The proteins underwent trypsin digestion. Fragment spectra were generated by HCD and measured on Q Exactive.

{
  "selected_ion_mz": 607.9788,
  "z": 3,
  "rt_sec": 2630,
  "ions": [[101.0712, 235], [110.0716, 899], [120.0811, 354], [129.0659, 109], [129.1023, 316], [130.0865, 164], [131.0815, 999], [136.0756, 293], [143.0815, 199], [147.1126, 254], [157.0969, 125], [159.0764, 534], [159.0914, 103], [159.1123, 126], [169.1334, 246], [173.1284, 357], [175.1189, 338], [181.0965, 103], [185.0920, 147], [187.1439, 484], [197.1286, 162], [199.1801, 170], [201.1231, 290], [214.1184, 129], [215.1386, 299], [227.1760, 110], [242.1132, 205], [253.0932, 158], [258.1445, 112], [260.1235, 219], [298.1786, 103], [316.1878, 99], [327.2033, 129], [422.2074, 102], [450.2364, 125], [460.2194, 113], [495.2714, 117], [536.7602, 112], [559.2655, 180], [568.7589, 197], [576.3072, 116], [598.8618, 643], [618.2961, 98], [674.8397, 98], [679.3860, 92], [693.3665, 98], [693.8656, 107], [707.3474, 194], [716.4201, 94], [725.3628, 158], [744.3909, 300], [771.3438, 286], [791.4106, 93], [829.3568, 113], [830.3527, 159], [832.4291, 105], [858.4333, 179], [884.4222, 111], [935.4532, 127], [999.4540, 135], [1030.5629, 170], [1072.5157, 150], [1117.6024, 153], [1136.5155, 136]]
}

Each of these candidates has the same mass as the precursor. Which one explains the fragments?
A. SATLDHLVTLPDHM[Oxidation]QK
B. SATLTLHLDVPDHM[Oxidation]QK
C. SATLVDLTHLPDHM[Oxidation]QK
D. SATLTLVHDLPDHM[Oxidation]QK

The answer is SATLTLVHDLPDHM[Oxidation]QK, option D.

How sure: 0.98
Explained peaks: 147.11: y1 +K | 422.21: y3 +M[Oxidation]Q | 559.27: y4 +H | 771.34: y6 +PD | 884.42: y7 +L | 999.45: y8 +D | 1136.52: y9 +H | 568.76: y9++ | 618.30: y10++ +V | 674.84: y11++ +L | 725.36: y12++ +T | 832.43: y14++ +TL | 159.08: b2 +SA | 260.12: b3 +T | 129.10: y1-H2O | 130.09: y1-NH3 | 258.14: y2-NH3 | 707.35: y6-CH4SO | 935.45: y8-CH4SO | 1072.52: y9-CH4SO | 536.76: y9-CH4SO++ | 693.37: y12-CH4SO++ | 242.11: b3-H2O | 131.08: a2 | 298.18: internal TLT-H2O | 316.19: internal TLT | 101.07: imm(Q) | 110.07: imm(H) | 693.87: y12-CH4SO++ 13C